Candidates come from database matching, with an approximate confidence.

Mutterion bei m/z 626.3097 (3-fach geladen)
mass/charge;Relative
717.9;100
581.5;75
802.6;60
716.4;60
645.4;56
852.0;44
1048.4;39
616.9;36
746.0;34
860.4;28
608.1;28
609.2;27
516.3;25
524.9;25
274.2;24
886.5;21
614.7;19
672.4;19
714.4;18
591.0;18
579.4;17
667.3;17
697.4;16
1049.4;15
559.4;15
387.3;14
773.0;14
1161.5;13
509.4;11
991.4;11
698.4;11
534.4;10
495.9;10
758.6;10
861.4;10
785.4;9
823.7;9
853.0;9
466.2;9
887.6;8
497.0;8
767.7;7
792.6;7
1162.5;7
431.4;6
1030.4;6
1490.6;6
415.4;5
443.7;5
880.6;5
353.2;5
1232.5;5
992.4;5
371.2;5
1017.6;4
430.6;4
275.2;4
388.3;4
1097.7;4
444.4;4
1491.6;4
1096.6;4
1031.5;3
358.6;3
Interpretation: (ac)-YSLQYYMGLAEELVR (confidence 80%)
Peak labels: 274.2 -> y2 | 387.3 -> y3 | 516.3 -> y4 | 645.4 -> y5 | 716.4 -> y6 | 415.4 -> y7 2+ | 886.5 -> y8 | 443.7 -> y8 2+ | 1017.6 -> y9 | 509.4 -> y9 2+ | 591.0 -> y10 2+ | 534.4 -> b4 | 697.4 -> b5 | 860.4 -> b6 | 991.4 -> b7 | 1048.4 -> b8 | 524.9 -> b8 2+ | 1161.5 -> b9 | 581.5 -> b9 2+ | 1232.5 -> b10 | 616.9 -> b10 2+ | 1490.6 -> b12 | 746.0 -> b12 2+ | 802.6 -> b13 2+ | 852.0 -> b14 2+ | 1030.4 -> b8-H2O | 672.4 -> y11 2+ or b11-H2O 2+ | 388.3 -> y3 M+1 | 861.4 -> b6 M+1 | 887.6 -> y8 M+1 | 992.4 -> b7 M+1 | 1031.5 -> b8-H2O M+1 | 1049.4 -> b8 M+1 | 1162.5 -> b9 M+1 | 1491.6 -> b12 M+1

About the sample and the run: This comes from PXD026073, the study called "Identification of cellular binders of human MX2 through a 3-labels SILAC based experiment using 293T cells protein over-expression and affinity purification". The origin of the sample is Homo sapiens. The study searches for cellular proteins that bind the interferon-induced antiviral protein MX2 in human 293T cells. Tagged MX2, MX1, the MX2 R11-13A mutant, GFP or GFP fused to the MX2 amino-terminal domain, or empty vector were over-expressed in cells labelled by 3-plex SILAC, affinity purified, pooled and compared by binding protein ratios. SILAC-labelled 293T cells transfected with tagged constructs; streptavidin affinity purification; pooled samples on SDS-PAGE, in-gel trypsin digestion; nanoLC C18 reversed phase, Orbitrap Velos Pro, data-dependent Top20 CID. Sample conditions: strain: 293T; material: cell lysate; extract: streptavidin affinity purification. The protein sample was treated with trypsin for digestion. Source instrument: LTQ Orbitrap Velos. Fragment m/z values are accurate only to about 0.5.